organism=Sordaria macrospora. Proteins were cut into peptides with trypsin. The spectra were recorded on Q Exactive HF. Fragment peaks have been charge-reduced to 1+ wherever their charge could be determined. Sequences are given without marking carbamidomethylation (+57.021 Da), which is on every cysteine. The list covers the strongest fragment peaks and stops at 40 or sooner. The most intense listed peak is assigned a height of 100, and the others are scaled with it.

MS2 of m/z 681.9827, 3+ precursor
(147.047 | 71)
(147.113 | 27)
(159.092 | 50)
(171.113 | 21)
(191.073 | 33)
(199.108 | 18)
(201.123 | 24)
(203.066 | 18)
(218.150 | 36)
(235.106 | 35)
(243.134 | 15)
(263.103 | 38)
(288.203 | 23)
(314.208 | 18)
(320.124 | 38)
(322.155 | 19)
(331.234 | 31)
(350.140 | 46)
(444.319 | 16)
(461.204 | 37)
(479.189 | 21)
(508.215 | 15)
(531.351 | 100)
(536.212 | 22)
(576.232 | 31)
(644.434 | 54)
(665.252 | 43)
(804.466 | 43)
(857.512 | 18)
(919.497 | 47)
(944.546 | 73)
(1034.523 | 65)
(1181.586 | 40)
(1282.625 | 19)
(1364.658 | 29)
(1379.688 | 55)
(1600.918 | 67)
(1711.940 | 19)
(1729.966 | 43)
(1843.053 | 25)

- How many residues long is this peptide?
  17 amino acid residues.

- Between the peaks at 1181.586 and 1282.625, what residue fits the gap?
  Observed 101.039, residue mass 101.048, matched to threonine (T).

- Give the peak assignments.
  {"y1": 147.113, "y2": 218.150, "y3": 331.234, "y4": 444.319, "y5": 531.351, "y6": 644.434, "y7": 804.466, "y8": 919.497, "y9": 1034.523, "y10": 1181.586, "y11": 1282.625, "y12": 1379.688, "b4": 536.212, "b5": 665.252, "y2-NH3": 201.123, "y3-NH3": 314.208, "PT-CO internal": 171.113, "PT internal": 199.108, "FD-CO internal": 235.106, "FD internal": 263.103, "PTFD internal": 461.204, "YWE internal": 479.189, "PTFDD internal": 576.232, "immonium W": 159.092}

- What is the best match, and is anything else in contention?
  ADYWEPTFDDCISLLAK
Probability: 99%

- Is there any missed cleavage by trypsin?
  Missed cleavages: none.

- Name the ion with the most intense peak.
  m/z 531.351 is assigned as y5, that is, the last 5 residues (SLLAK), charge 1+.

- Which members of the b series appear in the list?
  b4 and b5.